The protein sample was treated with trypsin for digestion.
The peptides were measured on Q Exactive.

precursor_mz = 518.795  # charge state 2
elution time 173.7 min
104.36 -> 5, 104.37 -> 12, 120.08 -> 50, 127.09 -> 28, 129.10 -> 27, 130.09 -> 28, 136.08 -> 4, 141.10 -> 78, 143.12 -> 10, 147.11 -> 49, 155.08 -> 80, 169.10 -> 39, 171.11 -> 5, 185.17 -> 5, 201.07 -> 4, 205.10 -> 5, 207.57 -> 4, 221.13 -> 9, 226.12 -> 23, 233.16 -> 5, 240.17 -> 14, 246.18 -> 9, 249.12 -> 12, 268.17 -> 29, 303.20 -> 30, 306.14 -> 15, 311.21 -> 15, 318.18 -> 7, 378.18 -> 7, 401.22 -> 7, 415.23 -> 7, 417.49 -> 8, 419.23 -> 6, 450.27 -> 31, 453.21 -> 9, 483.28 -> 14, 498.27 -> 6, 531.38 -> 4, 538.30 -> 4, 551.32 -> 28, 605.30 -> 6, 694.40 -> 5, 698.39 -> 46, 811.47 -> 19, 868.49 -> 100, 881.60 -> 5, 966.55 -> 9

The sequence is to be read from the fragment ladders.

Since the precursor at m/z 518.795 has charge 2+, its neutral mass is 1035.575 Da.

y series read C-terminus first; origin at water plus a proton (19.018):
y1 147.11: +128.09 = K
y2 246.18: +99.07 = V
y3 303.20: +57.02 = G
y4 450.27: +147.07 = F
y5 551.32: +101.05 = T
y6 698.39: +147.07 = F
y7 811.47: +113.08 = L/I
y8 868.49: +57.02 = G
From the last y ion to the intact peptide (MH+): 168.09 = a gap that fits A + P (order open)

b series, reading in from the N-terminus, initial value a proton (1.007):
b2 169.10: +168.09 = a gap that fits A + P (order open)
b3 226.12: +57.02 = G

The steps fix {168.09}GLFTFGVK, where a mass stands for residues that they leave open. Leu and Ile weigh the same, so both are written L.

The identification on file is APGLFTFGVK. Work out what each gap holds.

The gap of 168.09 is AP, calculated 168.090.
Its calculated mass is 1035.575 Da, and the precursor gives 1035.575.

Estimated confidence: 99%
What each peak is: 120.08 = F immonium, 127.09 = int(PG-CO), 129.10 = y1-H2O, 130.09 = y1-NH3, 141.10 = a2, 143.12 = int(GL-CO), 147.11 = y1, 155.08 = int(PG), 169.10 = b2, 171.11 = int(GL), 205.10 = int(FG), 221.13 = int(FT-CO), 226.12 = b3, 246.18 = y2, 249.12 = int(FT), 268.17 = int(PGL), 303.20 = y3, 306.14 = int(TFG), 318.18 = int(GLF), 415.23 = int(PGLF), 419.23 = int(GLFT), 450.27 = y4, 453.21 = int(FTFG), 483.28 = y9^2, 551.32 = y5, 698.39 = y6, 811.47 = y7, 868.49 = y8